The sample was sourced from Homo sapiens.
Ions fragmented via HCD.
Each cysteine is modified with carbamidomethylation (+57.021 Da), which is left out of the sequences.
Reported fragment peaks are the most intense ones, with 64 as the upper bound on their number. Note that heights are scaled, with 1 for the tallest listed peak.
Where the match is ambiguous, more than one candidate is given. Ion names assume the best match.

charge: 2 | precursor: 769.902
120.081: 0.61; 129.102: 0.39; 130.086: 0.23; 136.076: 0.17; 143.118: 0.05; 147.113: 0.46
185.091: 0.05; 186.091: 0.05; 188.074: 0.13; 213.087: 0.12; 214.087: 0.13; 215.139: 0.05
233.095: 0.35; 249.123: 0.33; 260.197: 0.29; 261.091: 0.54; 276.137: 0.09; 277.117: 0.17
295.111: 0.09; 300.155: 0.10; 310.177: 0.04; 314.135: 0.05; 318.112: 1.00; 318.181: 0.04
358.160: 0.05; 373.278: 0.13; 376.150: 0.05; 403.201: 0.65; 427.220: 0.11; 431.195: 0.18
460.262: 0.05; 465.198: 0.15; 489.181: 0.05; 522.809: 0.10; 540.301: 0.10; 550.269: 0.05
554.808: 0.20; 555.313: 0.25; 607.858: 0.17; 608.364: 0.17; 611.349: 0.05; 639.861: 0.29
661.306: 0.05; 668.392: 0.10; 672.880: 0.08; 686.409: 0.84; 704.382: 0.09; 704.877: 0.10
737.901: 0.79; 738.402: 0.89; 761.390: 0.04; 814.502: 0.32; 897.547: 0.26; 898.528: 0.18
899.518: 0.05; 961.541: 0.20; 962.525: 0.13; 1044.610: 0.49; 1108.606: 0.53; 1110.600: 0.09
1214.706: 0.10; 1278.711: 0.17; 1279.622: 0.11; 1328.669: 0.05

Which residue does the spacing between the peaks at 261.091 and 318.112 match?
With a residue mass of 57.021, glycine (G) matches the gap of 57.021.

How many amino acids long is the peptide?
The peptide is 13 residues long.

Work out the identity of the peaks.
147.113 y1 +K
260.197 y2 +L
373.278 y3 +L
686.409 y6 +PSE
814.502 y7 +K
961.541 y8 +M(+15.99)
1108.606 y9 +F
554.808 y9^2
611.349 y10^2 +I
1278.711 y11 +G
639.861 y11^2
704.382 y12^2 +E
261.091 b2 +ME
318.112 b3 +G
431.195 b4 +I
129.102 y1-H2O
130.086 y1-NH3
668.392 y6-H2O
897.547 y8-CH4SO
1044.610 y9-CH4SO
522.809 y9-CH4SO^2
607.858 y11-CH4SO^2
661.306 b6-CH4SO
233.095 a2
403.201 a4
737.901 prec-CH4SO^2
761.390 prec-NH3^2
185.091 int PS
276.137 int M(+15.99)K
295.111 int FM(+15.99)
300.155 int EGI
314.135 int PSE
318.181 int GIF
427.220 int PSEL
540.301 int PSELL
120.081 F immonium
555.313 y9^2 13C
608.364 y11-CH4SO^2 13C
738.402 prec-CH4SO^2 13C

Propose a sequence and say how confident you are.
MEGIFM(+15.99)KPSELLK
Confidence: almost certain